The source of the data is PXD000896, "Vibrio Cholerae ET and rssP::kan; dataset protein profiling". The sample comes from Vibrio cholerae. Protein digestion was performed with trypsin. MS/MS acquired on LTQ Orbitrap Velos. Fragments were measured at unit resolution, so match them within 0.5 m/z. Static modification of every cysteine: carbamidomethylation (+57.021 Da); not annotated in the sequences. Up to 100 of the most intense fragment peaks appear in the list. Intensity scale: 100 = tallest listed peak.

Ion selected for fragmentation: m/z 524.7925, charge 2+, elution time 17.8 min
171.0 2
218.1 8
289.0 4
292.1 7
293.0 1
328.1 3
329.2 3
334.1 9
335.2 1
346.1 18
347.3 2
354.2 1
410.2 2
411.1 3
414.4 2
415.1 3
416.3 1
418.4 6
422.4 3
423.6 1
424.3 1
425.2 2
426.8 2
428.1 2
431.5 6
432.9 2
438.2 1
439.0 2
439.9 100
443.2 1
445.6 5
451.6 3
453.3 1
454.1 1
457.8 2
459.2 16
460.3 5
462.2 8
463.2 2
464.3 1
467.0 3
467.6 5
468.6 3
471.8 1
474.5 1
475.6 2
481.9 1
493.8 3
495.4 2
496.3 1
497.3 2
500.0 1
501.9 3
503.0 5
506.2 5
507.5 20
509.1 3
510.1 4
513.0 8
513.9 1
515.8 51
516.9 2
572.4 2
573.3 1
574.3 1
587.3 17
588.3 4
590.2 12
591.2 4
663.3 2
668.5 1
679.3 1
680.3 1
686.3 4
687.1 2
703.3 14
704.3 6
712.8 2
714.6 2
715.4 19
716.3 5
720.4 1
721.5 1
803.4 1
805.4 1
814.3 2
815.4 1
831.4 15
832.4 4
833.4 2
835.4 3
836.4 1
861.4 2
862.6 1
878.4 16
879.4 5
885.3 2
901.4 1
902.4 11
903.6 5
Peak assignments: y2 218.1, y3-H2O 328.1, b3 334.1, y3 346.1, y7(2+) 439.9, y4 459.2, y4 M+1 460.3, b4 462.2, b4 M+1 463.2, precursor-H2O(2+) 515.8, y5 587.3, y5 M+1 588.3, b5 590.2, b5 M+1 591.2, b6-NH3 686.3, b6-NH3 M+1 687.1, b6 703.3, b6 M+1 704.3, y6 715.4, y6 M+1 716.3, b7 831.4, b7 M+1 832.4, y7 878.4, y7 M+1 879.4, b8 902.4, b8 M+1 903.6
Call: GIYQQIQAK 0.99
Theoretical neutral mass: 1047.5713 Da; Share of listed intensity explained: 66%; Neutral mass: 1047.570 Da; Residues whose order the peaks leave open: G1-I2